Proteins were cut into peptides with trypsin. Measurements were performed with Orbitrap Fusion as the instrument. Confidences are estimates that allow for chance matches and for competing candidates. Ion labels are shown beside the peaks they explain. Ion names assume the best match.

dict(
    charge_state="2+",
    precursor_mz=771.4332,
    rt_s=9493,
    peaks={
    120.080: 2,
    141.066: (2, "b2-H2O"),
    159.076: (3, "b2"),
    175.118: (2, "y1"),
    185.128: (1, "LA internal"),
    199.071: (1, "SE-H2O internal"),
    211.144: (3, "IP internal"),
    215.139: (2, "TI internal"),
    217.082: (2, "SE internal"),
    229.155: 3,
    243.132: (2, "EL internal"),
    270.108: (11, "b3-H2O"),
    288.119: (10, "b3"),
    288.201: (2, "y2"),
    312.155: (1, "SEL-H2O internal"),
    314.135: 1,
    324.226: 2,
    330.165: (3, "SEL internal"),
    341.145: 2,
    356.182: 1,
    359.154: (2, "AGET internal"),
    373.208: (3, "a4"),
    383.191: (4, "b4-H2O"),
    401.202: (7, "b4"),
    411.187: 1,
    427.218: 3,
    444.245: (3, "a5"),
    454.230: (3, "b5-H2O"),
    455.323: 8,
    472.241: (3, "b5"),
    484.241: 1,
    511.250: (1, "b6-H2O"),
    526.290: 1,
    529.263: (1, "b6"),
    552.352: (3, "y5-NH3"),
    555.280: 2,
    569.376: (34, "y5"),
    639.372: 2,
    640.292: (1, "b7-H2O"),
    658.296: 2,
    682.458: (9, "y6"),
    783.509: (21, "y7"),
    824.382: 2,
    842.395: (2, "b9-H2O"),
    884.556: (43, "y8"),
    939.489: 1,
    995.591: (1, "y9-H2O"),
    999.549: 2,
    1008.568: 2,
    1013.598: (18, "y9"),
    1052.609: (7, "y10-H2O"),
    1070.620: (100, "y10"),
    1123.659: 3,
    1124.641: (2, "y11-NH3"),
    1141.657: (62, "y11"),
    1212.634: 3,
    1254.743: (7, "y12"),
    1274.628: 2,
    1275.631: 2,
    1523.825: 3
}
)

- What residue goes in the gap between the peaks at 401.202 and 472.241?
  The gap comes to 71.039. The residue that fits is alanine (A), residue mass 71.037.

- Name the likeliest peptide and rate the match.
  ASELAGETTIPAIIR
Assignment confidence: 99%
Alternatives: -